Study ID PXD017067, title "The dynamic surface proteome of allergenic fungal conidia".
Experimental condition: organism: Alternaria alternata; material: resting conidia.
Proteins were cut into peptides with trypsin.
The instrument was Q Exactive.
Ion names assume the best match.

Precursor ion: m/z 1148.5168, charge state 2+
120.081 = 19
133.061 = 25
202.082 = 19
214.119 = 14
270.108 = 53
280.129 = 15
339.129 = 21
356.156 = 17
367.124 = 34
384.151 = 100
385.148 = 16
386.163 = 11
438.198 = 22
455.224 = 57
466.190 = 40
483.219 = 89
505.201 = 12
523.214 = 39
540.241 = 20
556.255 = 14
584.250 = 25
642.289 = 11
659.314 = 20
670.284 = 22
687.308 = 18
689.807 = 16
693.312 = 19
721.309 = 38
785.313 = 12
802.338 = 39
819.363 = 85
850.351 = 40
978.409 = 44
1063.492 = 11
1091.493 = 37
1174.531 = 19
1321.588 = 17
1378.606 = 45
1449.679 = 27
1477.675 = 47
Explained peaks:
mz,ion
133.061,y1 +N
280.129,y2 +F
819.363,y8
584.250,b5
721.309,b6 +H
850.351,b7 +E
978.409,b8 +Q
1091.493,b9 +L
1321.588,b11 +TE
1378.606,b12 +G
689.807,b12++
1477.675,b13 +V
802.338,y8-NH3
1174.531,b10-H2O
556.255,a5
693.312,a6
1063.492,a9
1449.679,a13
214.119,NV internal
270.108,PGD internal
384.151,PGDN internal
483.219,PGDNV internal
540.241,PGDNVG internal
120.081,imm(F)
Candidate sequences:
#1 SVEMHHEQLTEGVPGDNVGFN: 99%
Share of listed intensity explained: 70%
Bonds covered: 10 of 20
Cleavage: one end was not made by the enzyme